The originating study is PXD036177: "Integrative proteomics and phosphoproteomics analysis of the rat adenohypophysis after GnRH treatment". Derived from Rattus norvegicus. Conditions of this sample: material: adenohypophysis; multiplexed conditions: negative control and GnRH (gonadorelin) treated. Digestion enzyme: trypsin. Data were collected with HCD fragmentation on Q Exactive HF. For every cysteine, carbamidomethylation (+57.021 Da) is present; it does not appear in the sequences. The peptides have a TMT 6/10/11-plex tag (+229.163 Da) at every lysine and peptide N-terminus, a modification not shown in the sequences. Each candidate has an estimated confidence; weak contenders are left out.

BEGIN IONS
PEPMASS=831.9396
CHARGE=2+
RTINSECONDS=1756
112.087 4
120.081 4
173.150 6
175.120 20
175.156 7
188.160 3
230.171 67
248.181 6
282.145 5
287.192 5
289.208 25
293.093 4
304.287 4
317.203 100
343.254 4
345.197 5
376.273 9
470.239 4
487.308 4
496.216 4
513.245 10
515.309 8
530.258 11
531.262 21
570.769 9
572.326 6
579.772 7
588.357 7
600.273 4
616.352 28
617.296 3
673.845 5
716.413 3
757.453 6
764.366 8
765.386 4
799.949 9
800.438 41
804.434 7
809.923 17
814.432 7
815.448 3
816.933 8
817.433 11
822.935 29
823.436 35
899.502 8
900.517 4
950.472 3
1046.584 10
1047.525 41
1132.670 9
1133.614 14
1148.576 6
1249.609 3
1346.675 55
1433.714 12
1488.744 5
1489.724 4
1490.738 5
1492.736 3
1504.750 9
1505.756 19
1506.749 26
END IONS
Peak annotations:
175.120  y1 +R
530.258  y5
617.296  y6 +S
764.366  y7 +F
950.472  y9 +SV
1047.525  y10 +P
1148.576  y11 +T
1249.609  y12 +T
1346.675  y13 +P
673.845  y13++
317.203  b1 +S
515.309  b3 +PT
616.352  b4 +T
800.438  b6 +PS
899.502  b7 +V
1046.584  b8 +F
1133.614  b9 +S
1488.744  b13
513.245  y5-NH3
600.273  y6-NH3
289.208  a1
487.308  a3
588.357  a4
822.935  p-H2O++
823.436  p-NH3++
112.087  immonium R-NH3
120.081  immonium F
230.171  cleaved tag
Likeliest peptide: SPTTPSVFSPSGNR
Match confidence: 99%
PTMs: only the fixed ones | Molecular formula: C69[13C]4H116N19[15N]O24 | Precursor error: +4.2 ppm | Explained intensity: 67% | Bonds covered: 10 of 13 | Source protein: Wolf-Hirschhorn syndrome candidate 2 (Human) (Nelfa, Q5U2N1) | Protein's organism: Rattus norvegicus | Observed mass: 1661.865 Da | Residues whose order the peaks leave open: P10-N13